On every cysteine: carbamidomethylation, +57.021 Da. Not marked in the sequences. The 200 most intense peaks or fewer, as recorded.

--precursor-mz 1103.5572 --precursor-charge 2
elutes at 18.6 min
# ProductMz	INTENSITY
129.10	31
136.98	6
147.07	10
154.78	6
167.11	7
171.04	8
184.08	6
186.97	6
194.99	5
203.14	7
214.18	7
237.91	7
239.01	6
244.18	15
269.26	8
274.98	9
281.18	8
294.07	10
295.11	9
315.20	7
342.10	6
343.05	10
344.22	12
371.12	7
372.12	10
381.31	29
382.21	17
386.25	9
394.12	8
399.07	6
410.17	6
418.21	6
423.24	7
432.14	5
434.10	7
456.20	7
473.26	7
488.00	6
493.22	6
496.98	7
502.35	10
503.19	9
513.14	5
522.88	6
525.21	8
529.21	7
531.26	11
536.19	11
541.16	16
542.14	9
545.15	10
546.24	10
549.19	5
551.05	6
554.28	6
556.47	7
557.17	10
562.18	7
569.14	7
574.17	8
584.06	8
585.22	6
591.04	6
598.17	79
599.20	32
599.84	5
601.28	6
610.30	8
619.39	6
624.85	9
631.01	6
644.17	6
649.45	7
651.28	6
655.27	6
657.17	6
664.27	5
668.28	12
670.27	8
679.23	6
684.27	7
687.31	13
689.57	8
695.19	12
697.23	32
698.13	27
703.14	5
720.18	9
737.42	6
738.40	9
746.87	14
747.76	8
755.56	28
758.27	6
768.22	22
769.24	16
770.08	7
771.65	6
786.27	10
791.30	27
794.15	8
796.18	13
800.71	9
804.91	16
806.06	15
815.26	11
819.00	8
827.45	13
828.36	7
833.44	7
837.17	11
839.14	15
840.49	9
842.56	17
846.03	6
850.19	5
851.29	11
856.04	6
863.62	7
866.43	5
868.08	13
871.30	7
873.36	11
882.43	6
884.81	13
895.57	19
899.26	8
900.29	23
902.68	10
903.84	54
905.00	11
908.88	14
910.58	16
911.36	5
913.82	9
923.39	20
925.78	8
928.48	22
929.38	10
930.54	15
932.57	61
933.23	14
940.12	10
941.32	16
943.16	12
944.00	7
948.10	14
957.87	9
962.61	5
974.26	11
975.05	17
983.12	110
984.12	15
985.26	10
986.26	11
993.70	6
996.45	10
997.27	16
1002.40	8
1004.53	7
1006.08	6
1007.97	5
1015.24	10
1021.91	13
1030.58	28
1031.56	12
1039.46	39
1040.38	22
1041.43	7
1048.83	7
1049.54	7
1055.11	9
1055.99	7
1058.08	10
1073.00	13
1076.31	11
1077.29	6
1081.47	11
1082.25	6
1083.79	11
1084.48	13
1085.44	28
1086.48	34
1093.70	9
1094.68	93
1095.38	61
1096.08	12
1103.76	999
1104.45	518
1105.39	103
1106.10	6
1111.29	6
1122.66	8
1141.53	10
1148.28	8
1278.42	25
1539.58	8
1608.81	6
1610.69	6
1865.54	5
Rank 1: KITGPGNFIGHSGTAAVGCSFK
Estimated confidence: 99%
Modifications: only the fixed ones | Chemical formula: C97H152N28O29S | Calculated monoisotopic mass: 2205.1001 Da | Error: -0.1 ppm | Intensity explained: 22% | Backbone bonds with an ion: 19 of 21 | Protein's organism: Drosophila melanogaster | Observed mass: 2205.100 Da | Residues whose order the peaks leave open: P5-G6, G10-H11
Annotated peaks: 129.10 y1-H2O, 147.07 y1, 214.18 a2, 294.07 y2, 315.20 a3, 343.05 b3, 372.12 a4, 381.31 y3, 536.19 b6-H2O, 541.16 y4, 554.28 b6, 598.17 y5, 599.20 y5 13C, 651.28 b7-NH3, 668.28 b7, 679.23 y6-H2O, 697.23 y6, 768.22 y7, 815.26 b8, 839.14 y8, 900.29 a9, 903.84 y18^2, 928.48 b9, 929.38 b9 13C, 932.57 y19^2, 940.12 y9, 983.12 y20^2, 997.27 y10, 1039.46 y21^2, 1084.48 y11, 1094.68 p-H2O^2, 1095.38 p-NH3^2, 1122.66 b11, 1278.42 y13, 1608.81 b17

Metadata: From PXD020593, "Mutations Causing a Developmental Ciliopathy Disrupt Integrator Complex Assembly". The study's record names Drosophila melanogaster and Homo sapiens. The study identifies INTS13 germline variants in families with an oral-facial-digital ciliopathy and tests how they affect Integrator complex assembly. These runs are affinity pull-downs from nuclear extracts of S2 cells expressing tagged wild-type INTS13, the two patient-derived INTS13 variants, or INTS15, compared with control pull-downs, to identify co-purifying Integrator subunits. Proteolysis was carried out with trypsin. Mass spectrometer: Orbitrap Fusion. MS2 resolution: low (0.5 m/z tolerance).